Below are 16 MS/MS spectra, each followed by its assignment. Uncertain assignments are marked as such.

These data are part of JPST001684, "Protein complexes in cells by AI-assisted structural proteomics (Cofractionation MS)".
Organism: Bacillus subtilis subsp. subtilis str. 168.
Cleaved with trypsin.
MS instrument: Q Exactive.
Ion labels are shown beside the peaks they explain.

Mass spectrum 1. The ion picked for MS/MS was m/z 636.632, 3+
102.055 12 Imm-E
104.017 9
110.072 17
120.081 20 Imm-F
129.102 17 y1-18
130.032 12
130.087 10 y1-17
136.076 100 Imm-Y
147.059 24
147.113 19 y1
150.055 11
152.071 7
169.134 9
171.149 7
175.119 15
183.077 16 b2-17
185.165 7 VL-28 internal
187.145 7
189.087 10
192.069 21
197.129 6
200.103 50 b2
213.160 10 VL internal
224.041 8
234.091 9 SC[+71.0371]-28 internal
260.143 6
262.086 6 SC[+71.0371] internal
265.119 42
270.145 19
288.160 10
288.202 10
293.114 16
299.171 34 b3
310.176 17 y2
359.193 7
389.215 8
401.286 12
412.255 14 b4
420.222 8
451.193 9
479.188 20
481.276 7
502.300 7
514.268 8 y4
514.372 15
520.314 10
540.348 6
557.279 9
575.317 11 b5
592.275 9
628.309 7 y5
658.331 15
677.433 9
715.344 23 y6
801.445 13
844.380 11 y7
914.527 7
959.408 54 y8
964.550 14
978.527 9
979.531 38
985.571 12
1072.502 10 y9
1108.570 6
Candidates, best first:
  AQVLYSC[+71.0371]IDESNGFYK (prob. 90%)

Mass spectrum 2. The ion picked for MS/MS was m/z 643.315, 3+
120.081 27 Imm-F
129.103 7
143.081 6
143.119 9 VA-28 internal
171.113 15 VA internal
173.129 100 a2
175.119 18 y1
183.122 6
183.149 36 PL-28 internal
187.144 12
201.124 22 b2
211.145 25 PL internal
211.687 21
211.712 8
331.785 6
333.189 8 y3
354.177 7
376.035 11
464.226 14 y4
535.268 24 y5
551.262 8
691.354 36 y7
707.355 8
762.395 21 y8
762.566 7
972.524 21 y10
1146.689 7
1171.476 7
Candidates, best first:
  SIDTSM[+15.9949]GFTPLAGVAMGTR (prob. 90%)
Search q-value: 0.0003

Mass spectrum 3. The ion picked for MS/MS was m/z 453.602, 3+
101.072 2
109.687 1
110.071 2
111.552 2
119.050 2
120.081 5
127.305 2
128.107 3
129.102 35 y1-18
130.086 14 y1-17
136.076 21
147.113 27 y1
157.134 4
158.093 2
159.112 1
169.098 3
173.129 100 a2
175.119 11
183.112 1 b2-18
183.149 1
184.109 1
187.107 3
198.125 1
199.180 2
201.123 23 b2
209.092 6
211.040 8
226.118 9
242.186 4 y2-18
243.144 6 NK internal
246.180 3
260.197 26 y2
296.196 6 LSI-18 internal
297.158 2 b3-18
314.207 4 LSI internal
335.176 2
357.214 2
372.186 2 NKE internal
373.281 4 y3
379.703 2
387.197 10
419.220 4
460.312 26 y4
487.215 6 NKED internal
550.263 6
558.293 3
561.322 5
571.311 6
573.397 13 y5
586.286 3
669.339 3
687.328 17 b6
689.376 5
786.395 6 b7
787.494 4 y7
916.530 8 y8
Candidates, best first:
  SLNKEDVLSILK (prob. 99%)
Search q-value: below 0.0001

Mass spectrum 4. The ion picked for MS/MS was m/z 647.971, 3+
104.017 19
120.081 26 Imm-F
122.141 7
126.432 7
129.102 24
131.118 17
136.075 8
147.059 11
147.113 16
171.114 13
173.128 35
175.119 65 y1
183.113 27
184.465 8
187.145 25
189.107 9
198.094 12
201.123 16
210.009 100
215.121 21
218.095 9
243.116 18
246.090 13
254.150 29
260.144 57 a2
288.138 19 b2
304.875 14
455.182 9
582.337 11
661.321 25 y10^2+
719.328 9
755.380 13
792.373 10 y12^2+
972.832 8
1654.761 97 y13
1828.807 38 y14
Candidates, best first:
  LC[+71.0371]AFDFIEEEDRLDR (prob. 90%)

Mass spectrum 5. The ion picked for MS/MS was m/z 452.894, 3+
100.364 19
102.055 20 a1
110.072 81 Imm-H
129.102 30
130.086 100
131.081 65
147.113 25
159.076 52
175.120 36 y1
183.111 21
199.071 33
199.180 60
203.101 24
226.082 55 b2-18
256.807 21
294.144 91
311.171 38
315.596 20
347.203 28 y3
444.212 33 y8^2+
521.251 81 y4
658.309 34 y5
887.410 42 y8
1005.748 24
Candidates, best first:
  ENIISAAHC[+71.0371]ATR (prob. 90%)

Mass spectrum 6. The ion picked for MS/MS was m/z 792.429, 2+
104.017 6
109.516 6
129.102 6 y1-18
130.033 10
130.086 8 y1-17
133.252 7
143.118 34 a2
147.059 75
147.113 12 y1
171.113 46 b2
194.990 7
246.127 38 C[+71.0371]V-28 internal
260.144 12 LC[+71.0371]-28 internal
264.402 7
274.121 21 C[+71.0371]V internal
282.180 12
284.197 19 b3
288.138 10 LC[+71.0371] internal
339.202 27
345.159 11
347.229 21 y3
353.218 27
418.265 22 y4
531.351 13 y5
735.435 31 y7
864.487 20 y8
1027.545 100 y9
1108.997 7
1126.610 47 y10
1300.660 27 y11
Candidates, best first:
  GLLC[+71.0371]VYEGFLASLK (prob. 90%)

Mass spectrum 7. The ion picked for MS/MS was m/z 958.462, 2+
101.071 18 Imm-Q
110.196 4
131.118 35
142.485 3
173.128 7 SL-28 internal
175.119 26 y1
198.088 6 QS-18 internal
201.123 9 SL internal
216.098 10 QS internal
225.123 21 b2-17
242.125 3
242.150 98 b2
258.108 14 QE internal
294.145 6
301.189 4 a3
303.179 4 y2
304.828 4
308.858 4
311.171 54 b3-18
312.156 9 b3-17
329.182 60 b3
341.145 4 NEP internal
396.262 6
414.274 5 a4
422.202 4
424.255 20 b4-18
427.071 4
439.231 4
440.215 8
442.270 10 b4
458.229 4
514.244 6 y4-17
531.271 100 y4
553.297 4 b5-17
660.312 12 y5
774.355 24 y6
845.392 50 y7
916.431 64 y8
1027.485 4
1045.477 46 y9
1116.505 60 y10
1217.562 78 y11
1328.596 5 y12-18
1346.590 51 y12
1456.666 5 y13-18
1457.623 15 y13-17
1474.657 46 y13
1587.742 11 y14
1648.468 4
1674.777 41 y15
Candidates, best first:
  LQSLQETAEAANEPMQR (prob. 99%)
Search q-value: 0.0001

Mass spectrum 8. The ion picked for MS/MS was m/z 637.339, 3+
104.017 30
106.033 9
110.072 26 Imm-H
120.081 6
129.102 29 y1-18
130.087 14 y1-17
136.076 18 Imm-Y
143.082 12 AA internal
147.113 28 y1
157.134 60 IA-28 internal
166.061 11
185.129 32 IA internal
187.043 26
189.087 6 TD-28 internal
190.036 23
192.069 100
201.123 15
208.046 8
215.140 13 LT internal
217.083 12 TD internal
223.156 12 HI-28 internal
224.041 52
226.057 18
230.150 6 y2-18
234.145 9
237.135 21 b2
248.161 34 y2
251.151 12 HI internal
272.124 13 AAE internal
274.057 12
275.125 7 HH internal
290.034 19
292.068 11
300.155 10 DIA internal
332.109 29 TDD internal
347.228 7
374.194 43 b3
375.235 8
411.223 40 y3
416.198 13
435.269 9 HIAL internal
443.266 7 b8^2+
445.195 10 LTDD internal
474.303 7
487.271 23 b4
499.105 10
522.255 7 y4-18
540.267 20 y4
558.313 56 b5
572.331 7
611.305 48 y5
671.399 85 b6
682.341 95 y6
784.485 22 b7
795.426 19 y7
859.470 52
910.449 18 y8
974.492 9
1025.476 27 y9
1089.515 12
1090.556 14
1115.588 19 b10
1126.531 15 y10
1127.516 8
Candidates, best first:
  VHHIALLTDDIAAEYTK (prob. 99%)
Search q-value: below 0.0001

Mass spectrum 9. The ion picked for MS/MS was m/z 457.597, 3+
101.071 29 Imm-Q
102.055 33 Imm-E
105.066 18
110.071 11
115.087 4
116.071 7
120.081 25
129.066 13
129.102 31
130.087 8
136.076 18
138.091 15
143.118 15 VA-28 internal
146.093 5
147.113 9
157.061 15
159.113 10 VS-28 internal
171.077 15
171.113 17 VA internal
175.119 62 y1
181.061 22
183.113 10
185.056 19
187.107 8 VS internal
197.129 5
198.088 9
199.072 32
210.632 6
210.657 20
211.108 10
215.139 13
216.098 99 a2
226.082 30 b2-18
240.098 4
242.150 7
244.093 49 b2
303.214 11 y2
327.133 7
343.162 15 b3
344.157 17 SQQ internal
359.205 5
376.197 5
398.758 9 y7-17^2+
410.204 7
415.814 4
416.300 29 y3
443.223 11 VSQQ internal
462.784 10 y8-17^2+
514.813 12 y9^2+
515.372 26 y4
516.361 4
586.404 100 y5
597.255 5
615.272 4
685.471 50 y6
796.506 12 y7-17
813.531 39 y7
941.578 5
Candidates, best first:
  NEVSQQVAVLKR (prob. 99%)
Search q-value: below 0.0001

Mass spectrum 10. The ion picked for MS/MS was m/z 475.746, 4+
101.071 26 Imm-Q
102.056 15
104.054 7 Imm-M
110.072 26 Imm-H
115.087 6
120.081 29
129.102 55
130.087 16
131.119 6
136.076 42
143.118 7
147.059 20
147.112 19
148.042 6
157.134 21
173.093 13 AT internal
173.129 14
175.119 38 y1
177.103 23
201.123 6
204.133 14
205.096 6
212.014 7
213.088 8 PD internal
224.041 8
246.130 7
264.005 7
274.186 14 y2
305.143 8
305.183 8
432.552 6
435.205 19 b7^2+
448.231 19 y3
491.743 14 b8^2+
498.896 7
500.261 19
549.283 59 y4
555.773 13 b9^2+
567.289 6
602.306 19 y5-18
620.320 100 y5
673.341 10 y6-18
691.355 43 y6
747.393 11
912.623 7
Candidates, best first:
  KIMHM[+15.9949]PDLQVAATC[+71.0371]VR (prob. 55%)
  KIM[+15.9949]HMPDLQVAATC[+71.0371]VR (prob. 35%)

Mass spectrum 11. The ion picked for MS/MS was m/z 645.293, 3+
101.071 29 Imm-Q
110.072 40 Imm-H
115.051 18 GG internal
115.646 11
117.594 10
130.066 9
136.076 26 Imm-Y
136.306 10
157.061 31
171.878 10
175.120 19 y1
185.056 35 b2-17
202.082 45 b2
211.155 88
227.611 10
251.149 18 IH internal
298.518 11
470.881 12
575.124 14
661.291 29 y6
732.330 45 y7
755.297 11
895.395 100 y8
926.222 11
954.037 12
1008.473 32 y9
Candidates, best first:
  SNQDSGSIHIYAGGENER (prob. 90%)
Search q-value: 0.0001

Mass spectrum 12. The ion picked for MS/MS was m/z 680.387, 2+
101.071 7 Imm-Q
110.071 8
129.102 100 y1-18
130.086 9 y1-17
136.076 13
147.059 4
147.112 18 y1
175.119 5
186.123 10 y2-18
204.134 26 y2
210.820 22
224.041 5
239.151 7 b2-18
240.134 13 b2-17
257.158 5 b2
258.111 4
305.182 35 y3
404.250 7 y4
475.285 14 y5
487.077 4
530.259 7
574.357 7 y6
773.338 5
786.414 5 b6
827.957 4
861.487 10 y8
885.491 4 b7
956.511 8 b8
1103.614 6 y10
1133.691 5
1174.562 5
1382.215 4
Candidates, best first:
  KQEIC[+71.0371]IVAVTGK (prob. 90%)

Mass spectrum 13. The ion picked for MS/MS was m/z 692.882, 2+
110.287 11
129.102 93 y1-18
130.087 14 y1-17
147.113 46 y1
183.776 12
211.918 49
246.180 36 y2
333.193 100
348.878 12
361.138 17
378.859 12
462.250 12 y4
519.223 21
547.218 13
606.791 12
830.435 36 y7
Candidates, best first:
  KANQLPDRSEVK (prob. 90%)
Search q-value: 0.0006

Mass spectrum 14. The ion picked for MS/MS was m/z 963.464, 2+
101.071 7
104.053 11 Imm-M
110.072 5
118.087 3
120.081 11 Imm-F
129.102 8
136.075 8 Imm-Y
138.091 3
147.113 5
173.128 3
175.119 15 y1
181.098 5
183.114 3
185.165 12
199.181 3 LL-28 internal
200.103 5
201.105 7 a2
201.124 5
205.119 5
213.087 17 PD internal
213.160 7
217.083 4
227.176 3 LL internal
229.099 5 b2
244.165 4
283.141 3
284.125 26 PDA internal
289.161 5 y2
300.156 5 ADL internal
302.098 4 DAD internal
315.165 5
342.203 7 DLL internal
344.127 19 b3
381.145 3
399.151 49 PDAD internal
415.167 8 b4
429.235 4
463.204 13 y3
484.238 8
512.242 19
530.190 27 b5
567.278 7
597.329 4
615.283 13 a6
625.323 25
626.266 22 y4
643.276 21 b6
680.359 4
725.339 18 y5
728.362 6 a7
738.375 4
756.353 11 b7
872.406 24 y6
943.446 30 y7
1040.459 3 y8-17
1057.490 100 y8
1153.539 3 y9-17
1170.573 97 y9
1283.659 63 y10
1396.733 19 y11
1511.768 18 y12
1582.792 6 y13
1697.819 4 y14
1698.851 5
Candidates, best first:
  MPDADLLINAFVYC[+71.0371]NR (prob. 90%)

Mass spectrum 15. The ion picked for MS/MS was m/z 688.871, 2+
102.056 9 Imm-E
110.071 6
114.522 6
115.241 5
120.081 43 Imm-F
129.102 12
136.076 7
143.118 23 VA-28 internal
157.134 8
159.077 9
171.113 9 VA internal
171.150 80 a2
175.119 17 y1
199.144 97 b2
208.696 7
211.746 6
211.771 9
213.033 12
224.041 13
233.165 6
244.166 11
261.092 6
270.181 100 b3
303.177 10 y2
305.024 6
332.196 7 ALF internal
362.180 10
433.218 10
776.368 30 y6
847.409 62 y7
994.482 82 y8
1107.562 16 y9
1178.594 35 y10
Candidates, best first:
  VVALFAC[+71.0371]GLEQR (prob. 90%)

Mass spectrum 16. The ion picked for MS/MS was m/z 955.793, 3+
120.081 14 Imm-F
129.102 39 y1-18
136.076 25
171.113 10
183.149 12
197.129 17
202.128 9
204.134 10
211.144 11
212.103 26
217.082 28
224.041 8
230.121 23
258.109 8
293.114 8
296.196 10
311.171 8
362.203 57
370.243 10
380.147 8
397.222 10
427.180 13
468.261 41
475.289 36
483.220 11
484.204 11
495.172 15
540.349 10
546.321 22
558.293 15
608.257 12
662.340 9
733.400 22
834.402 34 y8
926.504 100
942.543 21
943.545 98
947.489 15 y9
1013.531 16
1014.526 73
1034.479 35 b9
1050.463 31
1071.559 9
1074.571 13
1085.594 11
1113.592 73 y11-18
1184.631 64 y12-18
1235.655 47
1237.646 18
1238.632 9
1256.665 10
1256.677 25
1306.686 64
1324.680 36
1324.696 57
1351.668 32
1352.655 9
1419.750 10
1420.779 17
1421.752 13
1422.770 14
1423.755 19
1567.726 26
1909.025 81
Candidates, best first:
  RGEFMNEAVPAGEGAM[+15.9949]AAILGMDAEALK (prob. 30%)
  RGEFM[+15.9949]NEAVPAGEGAMAAILGMDAEALK (prob. 25%)